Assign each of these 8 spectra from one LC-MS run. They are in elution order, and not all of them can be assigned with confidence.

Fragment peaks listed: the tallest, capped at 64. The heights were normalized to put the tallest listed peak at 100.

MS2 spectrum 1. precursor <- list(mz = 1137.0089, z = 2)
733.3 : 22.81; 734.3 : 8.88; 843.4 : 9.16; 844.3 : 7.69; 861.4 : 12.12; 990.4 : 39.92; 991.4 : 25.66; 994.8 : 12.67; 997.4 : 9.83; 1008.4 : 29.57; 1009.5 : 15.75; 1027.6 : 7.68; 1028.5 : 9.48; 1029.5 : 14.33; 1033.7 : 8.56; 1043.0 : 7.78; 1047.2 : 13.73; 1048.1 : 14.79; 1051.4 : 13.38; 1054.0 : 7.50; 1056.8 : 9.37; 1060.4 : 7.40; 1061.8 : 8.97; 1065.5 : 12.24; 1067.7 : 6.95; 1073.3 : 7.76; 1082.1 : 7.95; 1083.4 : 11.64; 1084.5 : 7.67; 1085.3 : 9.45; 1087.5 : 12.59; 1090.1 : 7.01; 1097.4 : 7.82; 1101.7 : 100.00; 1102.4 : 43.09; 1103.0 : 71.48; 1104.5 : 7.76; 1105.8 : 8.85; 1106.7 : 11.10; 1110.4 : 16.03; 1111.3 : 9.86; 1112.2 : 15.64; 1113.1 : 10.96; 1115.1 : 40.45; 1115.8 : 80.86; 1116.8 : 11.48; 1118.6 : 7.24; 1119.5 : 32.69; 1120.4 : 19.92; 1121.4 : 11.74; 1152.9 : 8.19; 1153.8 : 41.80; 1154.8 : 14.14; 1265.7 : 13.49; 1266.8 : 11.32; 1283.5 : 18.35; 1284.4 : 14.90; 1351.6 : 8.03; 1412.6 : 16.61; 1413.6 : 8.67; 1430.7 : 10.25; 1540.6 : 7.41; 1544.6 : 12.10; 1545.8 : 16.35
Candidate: (+57.02)-DLQDAENFFQFQGDADDLK
Est. probability: 0.30
Peak labels:
| m/z | ion |
|---|---|
| 733.3 | y(7) |
| 734.3 | y(7) iso1 |
| 843.4 | b(7) |
| 861.4 | y(8) |
| 990.4 | b(8) |
| 1008.4 | y(9) |
| 1009.5 | y(9) iso1 |
| 1119.5 | y(10)-NH3 or b(9)-H2O |
| 1283.5 | y(11) |
| 1284.4 | y(11) iso1 |
| 1412.6 | b(11) |
| 1430.7 | y(12) |
| 1540.6 | b(12) |
| 1544.6 | y(13) |

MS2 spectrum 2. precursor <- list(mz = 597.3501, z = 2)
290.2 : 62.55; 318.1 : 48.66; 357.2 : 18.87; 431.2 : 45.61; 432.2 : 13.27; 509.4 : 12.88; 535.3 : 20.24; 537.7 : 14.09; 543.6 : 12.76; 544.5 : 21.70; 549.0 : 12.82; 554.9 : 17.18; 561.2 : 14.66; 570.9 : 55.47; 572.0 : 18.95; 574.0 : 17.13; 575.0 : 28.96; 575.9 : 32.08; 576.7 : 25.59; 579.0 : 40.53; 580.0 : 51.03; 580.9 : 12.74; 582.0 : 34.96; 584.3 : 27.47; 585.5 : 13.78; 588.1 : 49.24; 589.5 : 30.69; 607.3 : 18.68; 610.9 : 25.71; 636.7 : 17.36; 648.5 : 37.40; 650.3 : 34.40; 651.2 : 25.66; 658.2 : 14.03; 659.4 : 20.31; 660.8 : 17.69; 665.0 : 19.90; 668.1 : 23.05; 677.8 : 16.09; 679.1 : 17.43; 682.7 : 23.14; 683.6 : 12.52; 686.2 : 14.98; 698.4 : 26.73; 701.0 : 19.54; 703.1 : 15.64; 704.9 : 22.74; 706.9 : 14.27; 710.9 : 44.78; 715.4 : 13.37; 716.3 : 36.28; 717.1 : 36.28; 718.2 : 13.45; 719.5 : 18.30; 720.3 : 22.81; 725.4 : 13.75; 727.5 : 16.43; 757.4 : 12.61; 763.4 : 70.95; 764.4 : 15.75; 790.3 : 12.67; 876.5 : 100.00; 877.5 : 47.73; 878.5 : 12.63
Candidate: (+57.02)-LFLIDFGLAK
Est. probability: 0.35
Peak labels:
| m/z | ion |
|---|---|
| 290.2 | a(2) |
| 318.1 | b(2) |
| 431.2 | b(3) |
| 432.2 | b(3) iso1 |
| 535.3 | y(5) |
| 588.1 | prec-H2O++ |
| 650.3 | y(6) |
| 659.4 | b(5) |
| 763.4 | y(7) |
| 764.4 | y(7) iso1 |
| 876.5 | y(8) |
| 877.5 | y(8) iso1 |

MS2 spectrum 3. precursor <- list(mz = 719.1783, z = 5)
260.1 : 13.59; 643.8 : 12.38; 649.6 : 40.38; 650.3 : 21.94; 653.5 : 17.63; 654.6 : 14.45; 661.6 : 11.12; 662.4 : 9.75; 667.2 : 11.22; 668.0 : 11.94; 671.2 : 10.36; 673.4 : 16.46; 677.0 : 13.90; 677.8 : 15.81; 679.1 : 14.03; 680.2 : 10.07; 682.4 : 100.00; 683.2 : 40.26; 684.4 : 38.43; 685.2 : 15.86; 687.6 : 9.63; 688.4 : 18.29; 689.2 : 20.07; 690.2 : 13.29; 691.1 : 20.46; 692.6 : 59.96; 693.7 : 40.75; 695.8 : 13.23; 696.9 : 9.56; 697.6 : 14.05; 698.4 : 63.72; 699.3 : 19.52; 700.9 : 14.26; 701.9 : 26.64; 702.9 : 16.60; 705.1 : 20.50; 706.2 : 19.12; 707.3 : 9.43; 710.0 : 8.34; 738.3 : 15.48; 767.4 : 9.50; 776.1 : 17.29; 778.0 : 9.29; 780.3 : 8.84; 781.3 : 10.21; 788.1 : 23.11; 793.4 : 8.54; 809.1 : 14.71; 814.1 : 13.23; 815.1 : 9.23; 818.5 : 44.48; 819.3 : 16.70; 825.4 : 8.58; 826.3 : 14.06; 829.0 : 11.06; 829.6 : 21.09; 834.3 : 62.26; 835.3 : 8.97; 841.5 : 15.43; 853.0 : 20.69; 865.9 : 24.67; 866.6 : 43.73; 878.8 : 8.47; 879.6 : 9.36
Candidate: unidentified

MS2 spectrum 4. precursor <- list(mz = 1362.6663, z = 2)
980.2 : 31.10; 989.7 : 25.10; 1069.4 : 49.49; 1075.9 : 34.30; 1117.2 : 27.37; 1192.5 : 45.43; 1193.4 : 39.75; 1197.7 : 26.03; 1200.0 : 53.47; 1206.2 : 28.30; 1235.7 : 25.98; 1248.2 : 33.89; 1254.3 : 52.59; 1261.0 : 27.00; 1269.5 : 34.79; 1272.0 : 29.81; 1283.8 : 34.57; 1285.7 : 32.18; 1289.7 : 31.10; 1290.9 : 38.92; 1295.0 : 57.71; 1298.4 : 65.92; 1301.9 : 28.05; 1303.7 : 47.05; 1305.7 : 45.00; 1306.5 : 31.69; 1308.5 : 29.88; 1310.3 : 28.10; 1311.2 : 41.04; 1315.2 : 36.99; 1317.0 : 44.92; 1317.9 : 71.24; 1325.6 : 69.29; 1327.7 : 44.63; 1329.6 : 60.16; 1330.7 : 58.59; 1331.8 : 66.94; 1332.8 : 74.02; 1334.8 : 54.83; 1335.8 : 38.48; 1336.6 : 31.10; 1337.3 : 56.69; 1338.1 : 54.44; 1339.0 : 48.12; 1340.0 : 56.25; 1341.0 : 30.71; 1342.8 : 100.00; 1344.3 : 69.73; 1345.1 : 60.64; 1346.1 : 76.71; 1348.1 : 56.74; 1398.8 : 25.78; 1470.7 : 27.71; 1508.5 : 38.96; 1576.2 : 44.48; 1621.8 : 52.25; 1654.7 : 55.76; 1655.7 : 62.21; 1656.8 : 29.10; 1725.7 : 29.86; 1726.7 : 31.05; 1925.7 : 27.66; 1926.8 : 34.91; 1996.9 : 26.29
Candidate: EHEAFLASLAGAQEDFNYLLELDK isolated at M+1
Est. probability: 0.90
Peak labels:
| m/z | ion |
|---|---|
| 1069.4 | b(10) |
| 1197.7 | b(12) |
| 1269.5 | y(10) |
| 1308.5 | b(13)-NH3 |
| 1325.6 | b(13) |
| 1398.8 | y(11) |
| 1654.7 | y(14) |
| 1655.7 | y(14) iso1 |
| 1725.7 | y(15) |
| 1726.7 | y(15) iso1 |
| 1925.7 | y(17) |
| 1926.8 | y(17) iso1 |
| 1996.9 | y(18) |

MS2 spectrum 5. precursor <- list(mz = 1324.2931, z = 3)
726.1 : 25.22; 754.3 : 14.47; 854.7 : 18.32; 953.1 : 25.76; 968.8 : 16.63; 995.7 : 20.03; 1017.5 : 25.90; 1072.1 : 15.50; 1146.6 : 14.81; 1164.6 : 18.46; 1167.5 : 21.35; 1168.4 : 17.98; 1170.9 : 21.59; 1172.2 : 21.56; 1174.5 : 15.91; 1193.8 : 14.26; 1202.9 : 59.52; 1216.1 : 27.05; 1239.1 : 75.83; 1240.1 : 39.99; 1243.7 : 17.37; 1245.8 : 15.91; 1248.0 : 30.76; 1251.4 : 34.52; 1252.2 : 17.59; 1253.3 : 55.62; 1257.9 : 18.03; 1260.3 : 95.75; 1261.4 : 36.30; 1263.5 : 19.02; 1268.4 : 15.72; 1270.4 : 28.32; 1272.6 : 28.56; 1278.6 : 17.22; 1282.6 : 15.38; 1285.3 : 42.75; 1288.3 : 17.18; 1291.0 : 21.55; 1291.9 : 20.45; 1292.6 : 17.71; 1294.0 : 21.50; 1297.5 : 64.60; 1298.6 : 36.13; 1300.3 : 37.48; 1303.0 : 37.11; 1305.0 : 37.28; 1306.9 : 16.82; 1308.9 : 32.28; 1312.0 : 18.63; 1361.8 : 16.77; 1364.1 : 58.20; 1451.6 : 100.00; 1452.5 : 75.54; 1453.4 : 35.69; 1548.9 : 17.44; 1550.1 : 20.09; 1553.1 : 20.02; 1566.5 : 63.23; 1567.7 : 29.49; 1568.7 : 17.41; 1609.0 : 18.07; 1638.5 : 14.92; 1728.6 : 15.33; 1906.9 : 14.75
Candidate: QVDSSGAIDTQQHEEVIVEGPLADPGDLEADIESFMK isolated at M+1
Est. probability: 0.85
Peak labels:
| m/z | ion |
|---|---|
| 754.3 | y(6) |
| 953.1 | y(18)++ |
| 968.8 | b(18)++ |
| 1017.5 | y(19)++ |
| 1167.5 | b(22)++ |
| 1202.9 | b(23)++ |
| 1260.3 | b(24)++ |
| 1297.5 | y(11) |
| 1298.6 | y(11) iso1 |
| 1308.9 | b(25)++ |
| 1361.8 | y(25)-H2O++ |
| 1451.6 | y(13) |
| 1452.5 | y(13) iso1 |
| 1566.5 | y(14) |
| 1609.0 | b(31)++ |

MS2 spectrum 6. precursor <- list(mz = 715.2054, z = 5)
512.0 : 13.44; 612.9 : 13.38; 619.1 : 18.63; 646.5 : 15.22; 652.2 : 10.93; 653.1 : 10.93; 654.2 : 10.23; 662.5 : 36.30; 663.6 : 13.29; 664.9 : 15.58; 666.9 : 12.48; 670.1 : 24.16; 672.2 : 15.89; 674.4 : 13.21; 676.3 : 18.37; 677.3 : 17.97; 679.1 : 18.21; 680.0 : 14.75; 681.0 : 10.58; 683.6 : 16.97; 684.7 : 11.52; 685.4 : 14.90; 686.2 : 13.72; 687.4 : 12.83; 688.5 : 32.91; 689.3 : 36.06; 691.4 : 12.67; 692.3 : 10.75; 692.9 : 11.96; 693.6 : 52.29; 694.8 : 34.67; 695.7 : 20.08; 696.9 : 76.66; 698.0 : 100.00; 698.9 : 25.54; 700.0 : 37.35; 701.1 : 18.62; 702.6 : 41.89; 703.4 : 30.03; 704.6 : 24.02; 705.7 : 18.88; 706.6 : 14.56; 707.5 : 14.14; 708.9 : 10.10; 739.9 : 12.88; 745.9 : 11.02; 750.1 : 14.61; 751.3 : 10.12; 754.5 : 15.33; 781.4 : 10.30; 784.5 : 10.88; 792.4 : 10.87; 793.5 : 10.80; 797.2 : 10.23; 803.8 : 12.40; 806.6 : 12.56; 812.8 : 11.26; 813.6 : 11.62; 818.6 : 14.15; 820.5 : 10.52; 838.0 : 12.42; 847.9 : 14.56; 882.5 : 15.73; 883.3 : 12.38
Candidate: LNDSNKILVQQTLNILQQLAVAMGANIRQHVK isolated at M+1
Est. probability: 0.90
Peak labels:
| m/z | ion |
|---|---|
| 662.5 | y(12)++ |
| 672.2 | b(6) |
| 698.0 | y(13)++ |
| 882.5 | y(16)++ |

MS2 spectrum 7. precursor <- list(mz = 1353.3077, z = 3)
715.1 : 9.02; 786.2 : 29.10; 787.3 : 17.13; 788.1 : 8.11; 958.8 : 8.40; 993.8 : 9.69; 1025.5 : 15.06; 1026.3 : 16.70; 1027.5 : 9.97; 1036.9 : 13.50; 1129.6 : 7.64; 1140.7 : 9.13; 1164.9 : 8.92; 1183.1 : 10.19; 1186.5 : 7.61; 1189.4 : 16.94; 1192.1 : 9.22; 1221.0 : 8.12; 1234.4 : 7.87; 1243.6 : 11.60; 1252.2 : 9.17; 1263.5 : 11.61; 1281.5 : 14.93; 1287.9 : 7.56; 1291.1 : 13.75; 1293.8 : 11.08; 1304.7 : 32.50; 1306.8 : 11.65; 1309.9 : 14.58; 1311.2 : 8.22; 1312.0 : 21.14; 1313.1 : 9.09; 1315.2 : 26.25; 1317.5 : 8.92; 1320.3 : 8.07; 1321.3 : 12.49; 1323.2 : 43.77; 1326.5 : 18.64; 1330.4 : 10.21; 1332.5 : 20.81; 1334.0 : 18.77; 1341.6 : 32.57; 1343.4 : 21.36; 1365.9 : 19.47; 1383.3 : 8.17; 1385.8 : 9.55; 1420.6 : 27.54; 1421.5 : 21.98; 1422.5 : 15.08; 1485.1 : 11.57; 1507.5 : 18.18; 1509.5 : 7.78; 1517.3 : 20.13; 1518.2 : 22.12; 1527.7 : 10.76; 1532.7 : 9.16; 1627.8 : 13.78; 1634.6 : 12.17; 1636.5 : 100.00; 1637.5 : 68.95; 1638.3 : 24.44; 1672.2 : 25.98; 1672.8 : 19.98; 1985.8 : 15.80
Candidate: ESQEQLAPLSDDFLLDALSQ(+0.98)DFSSPANISSLEFEDAK
Est. probability: 0.50
Other contenders: ESQEQLAPLSDDFLLDALSQDFSSPANISSLEFEDAK isolated at M+1 (confidence 0.20); ESQEQLAPLSDDFLLDALSQDFSSPAN(+0.98)ISSLEFEDAK (confidence 0.10)
Peak labels for the first candidate:
| m/z | ion |
|---|---|
| 715.1 | b(6) |
| 786.2 | b(7) |
| 787.3 | b(7) iso1 |
| 993.8 | y(18)++ or b(18)++ |
| 1036.9 | y(19)++ or b(19)++ |
| 1186.5 | y(22)++ |
| 1420.6 | y(13) |
| 1421.5 | y(13) iso1 |
| 1507.5 | y(14) |
| 1517.3 | b(28)++ |
| 1627.8 | y(30)-H2O++ |
| 1636.5 | y(30)++ |
| 1672.2 | y(31)++ |
| 1985.8 | b(18) or y(18) |

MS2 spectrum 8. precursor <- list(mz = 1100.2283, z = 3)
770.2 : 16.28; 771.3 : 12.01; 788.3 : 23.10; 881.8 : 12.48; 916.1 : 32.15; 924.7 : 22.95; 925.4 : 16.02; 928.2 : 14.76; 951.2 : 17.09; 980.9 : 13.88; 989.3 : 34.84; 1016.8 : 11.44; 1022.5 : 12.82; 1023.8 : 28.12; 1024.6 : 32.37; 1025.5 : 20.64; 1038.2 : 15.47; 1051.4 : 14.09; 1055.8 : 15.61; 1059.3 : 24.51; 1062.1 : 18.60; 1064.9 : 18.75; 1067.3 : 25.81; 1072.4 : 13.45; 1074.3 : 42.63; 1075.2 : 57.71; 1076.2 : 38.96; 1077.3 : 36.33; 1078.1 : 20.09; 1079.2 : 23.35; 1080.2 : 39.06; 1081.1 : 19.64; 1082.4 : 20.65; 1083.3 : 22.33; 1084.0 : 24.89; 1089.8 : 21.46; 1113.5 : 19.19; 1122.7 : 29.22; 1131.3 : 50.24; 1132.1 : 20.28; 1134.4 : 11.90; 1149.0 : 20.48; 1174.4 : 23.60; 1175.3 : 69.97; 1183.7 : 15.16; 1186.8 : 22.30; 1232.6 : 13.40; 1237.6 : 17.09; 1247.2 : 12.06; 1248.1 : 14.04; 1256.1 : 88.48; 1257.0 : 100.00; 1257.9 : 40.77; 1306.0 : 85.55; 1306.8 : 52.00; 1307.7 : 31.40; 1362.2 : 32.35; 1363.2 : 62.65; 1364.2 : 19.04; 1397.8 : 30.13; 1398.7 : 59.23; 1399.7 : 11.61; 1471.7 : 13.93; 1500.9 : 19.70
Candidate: N(+0.98)GQGFALVYSITAQSTFNDLQDLREQILR
Est. probability: 0.50
Other contenders: NGQ(+0.98)GFALVYSITAQSTFNDLQDLREQILR (confidence 0.25); NGQGFALVYSITAQSTFNDLQDLREQ(+0.98)ILR (confidence 0.05); NGQGFALVYSITAQSTFNDLQ(+0.98)DLREQILR (confidence 0.05)
Peak labels for the first candidate:
| m/z | ion |
|---|---|
| 770.2 | b(15)++ or b(8)-H2O |
| 788.3 | b(8) |
| 924.7 | y(15)++ |
| 951.2 | b(18)++ |
| 1062.1 | y(28)+++ |
| 1074.3 | y(18)++ |
| 1131.3 | y(19)++ |
| 1186.8 | b(22)++ |
| 1256.1 | y(21)++ |
| 1306.0 | y(22)++ |
| 1362.2 | y(23)++ |
| 1397.8 | y(24)++ |
| 1398.7 | y(11) |
| 1399.7 | y(11) iso1 |

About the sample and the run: Proteins were subjected to digestion with trypsin. Tandem mass spectra were obtained by CID. Fragment m/z values are accurate only to about 0.5.